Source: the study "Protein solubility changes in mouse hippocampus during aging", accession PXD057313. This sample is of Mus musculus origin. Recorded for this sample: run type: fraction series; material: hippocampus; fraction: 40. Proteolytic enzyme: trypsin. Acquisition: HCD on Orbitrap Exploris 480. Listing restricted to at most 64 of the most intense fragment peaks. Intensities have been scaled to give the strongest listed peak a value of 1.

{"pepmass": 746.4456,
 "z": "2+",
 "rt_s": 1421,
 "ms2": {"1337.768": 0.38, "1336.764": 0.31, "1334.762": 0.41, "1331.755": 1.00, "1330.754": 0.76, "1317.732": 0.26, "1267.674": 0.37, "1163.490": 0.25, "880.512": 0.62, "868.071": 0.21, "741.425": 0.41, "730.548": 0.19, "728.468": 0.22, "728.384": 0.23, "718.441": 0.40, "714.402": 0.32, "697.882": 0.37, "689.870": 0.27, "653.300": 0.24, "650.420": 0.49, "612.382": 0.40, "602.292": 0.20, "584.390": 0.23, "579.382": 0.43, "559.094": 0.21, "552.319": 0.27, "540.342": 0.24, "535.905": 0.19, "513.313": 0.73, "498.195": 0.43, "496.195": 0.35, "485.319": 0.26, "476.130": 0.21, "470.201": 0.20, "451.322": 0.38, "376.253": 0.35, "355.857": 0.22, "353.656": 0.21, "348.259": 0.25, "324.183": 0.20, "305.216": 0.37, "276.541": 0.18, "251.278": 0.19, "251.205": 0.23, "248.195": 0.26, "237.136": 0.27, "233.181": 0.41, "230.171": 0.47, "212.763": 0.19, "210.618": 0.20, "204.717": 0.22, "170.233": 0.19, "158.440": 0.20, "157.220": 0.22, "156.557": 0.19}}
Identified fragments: 451.322 -> y1; 579.382 -> y2; 650.420 -> y3; 880.512 -> y5; 376.253 -> b1; 513.313 -> b2; 612.382 -> b3; 741.425 -> b4; 348.259 -> a1; 485.319 -> a2; 584.390 -> a3; 305.216 -> whole tag
Candidate sequences:
1. (tmtpro)-AHVETAQK(tmtpro) 0.99
Modified residues: a TMTpro tag on the N-terminus and a TMTpro tag on K8 | Chemical formula: C53[13C]14H112N14[15N]4O19 | Calculated monoisotopic mass: 1490.8702 Da | Precursor error: +4.3 ppm | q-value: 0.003 | Protein match: Leucine-rich repeat-containing protein 57 (Lrrc57, Q9D1G5) | Residues: 8-15 | Stretches of unproven order: none